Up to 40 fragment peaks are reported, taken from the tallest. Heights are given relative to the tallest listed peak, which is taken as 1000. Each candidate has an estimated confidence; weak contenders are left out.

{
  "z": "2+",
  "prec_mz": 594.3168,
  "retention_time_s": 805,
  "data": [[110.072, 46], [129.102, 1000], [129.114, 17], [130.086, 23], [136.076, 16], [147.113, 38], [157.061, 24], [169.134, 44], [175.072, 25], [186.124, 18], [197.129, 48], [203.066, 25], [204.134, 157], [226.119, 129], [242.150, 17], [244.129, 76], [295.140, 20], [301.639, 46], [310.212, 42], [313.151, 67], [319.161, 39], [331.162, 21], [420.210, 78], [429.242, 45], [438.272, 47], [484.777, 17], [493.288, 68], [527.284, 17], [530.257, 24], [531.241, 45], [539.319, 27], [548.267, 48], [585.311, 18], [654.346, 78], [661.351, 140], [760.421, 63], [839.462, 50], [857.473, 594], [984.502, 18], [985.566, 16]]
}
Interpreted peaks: 147.113 y1 +K, 204.134 y2 +G, 319.161 y3 +N[Deamidated], 420.210 y4 +T, 548.267 y5 +Q, 661.351 y6 +L, 760.421 y7 +V, 857.473 y8 +P, 429.242 y8(2+), 985.566 y9 +K, 493.288 y9(2+), 203.066 b2 +SD, 331.162 b3 +K, 527.284 b5 +PV, 984.502 b9, 129.102 y1-H2O, 130.086 y1-NH3, 186.124 y2-H2O, 530.257 y5-H2O, 531.241 y5-NH3, 839.462 y8-H2O, 484.777 y9-NH3(2+), 313.151 b3-H2O, 175.072 a2, 585.311 parent-H2O(2+), 169.134 int(PV-CO), 197.129 int(PV), 242.150 int(LQ), 244.129 int(DK), 310.212 int(PVL), 438.272 int(PVLQ), 539.319 int(PVLQT), 654.346 int(PVLQTN[Deamidated])
Ranking:
1) SDKPVLQTN[Deamidated]GK 0.99
Molecular formula: C50H86N14O19
Error: -0.3 ppm
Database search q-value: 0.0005
Measured neutral mass: 1186.619 Da
Order not fixed by the main ion series: S1-D2

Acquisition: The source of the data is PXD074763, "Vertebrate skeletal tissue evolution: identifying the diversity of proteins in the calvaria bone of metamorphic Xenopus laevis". Species sampled: Xenopus laevis. Proteolytic enzyme: trypsin. Acquisition: HCD on Q Exactive HF-X.